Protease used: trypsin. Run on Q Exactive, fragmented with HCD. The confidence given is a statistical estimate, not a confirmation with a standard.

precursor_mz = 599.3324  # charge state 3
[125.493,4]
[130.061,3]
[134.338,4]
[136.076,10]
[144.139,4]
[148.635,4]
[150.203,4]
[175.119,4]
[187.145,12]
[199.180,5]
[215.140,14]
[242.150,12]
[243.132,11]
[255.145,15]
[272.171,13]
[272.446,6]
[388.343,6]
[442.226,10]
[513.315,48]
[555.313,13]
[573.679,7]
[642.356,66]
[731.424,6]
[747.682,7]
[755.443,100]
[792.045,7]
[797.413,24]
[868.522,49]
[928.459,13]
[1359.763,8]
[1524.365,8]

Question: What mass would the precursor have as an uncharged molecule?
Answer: Result 1794.975 Da; calc: (m/z − 1.00728) × 3.

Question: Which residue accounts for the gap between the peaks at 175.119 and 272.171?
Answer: A residue mass of 97.053, that of proline (P), matches the observed gap of 97.052.

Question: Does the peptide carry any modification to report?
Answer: No, nothing to report.

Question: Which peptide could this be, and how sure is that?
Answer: {"LQEALQNMLLELQPR": "99%"}

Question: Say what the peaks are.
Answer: 755.443 -> y6+, 642.356 -> y5+, 868.522 -> y7+, 513.315 -> y4+, 797.413 -> b7+, 255.145 -> y2-NH3+, 215.140 -> internal LE-CO, 272.171 -> y2+, 555.313 -> b5+, 928.459 -> b8+, 242.150 -> b2+, 243.132 -> internal LE, 442.226 -> b4+, 175.119 -> y1+

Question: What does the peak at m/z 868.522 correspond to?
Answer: At m/z 868.522: y7+, corresponding to the last 7 residues (LLELQPR), charge 1+.